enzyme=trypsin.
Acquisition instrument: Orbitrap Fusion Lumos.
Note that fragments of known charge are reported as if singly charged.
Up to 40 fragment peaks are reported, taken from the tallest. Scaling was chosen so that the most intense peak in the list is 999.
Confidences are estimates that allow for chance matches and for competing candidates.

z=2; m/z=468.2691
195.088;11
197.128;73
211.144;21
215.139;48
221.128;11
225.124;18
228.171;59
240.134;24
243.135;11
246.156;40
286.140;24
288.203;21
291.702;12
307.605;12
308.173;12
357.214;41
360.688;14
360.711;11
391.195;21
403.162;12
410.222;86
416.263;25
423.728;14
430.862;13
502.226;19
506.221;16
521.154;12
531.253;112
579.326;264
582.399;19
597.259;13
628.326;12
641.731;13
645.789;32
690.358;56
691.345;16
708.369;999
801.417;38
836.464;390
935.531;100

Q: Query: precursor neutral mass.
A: Result 934.524 Da; calc: (m/z − 1.00728) × 2.

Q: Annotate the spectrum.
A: 708.369 y5, 836.464 y6, 579.326 y4, 935.531 p, 410.222 y6-NH3++, 228.171 b2, 690.358 y5-H2O, 357.214 b3, 416.263 y3, 211.144 b2-NH3, 288.203 y2, 691.345 y5-NH3

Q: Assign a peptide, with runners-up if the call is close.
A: VKEYQLR - very strong